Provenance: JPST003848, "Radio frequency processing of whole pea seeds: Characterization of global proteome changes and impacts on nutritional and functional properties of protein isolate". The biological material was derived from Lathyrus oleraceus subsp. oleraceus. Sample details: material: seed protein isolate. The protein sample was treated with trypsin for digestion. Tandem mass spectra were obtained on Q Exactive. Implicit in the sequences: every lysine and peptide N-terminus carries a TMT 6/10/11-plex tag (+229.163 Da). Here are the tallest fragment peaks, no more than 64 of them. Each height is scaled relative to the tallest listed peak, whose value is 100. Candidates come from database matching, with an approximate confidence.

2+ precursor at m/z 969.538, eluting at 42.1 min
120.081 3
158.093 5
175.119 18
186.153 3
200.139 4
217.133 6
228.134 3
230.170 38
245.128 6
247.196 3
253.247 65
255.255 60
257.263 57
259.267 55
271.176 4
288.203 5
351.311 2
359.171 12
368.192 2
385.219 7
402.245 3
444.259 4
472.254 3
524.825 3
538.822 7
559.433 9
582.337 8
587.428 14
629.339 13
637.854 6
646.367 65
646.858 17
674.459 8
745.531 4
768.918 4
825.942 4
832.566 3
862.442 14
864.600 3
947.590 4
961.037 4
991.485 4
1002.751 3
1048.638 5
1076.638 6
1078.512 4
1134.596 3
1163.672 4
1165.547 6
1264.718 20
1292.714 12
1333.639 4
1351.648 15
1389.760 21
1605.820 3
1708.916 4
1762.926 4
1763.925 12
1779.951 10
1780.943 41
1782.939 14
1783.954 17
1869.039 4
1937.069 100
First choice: KSVSSESEPFNLR
How sure: confident, 99%
Modified residues: only the fixed ones
Molecular formula: C79[13C]8H142N20[15N]2O27
Monoisotopic mass: 1937.0624 Da
Share of listed intensity explained: 43%
Cleavages seen: 12 of 12
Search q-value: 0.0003
Residues the ladder does not order: none
Fragment ions:
| m/z | ion |
|---|---|
| 175.119 | y1 +R |
| 288.203 | y2 +L |
| 402.245 | y3 +N |
| 646.367 | y5 +PF |
| 862.442 | y7 +SE |
| 991.485 | y8 +E |
| 1078.512 | y9 +S |
| 1165.547 | y10 +S |
| 1351.648 | y12 +SV |
| 587.428 | b1 +K |
| 674.459 | b2 +S |
| 947.590 | b5 +VSS |
| 1076.638 | b6 +E |
| 538.822 | b6 2+ |
| 1163.672 | b7 +S |
| 582.337 | b7 2+ |
| 1292.714 | b8 +E |
| 646.858 | b8 2+ |
| 1389.760 | b9 +P |
| 768.918 | b10 2+ +F |
| 825.942 | b11 2+ +N |
| 158.093 | y1-NH3 |
| 271.176 | y2-NH3 |
| 385.219 | y3-NH3 |
| 629.339 | y5-NH3 |
| 1333.639 | y12-H2O |
| 637.854 | b8-H2O 2+ |
| 559.433 | a1 |
| 745.531 | a3 |
| 1048.638 | a6 |
| 1264.718 | a8 |
| 359.171 | internal-PFN |
| 472.254 | internal-PFNL |
| 120.081 | imm(F) |
| 230.170 | cleaved tag |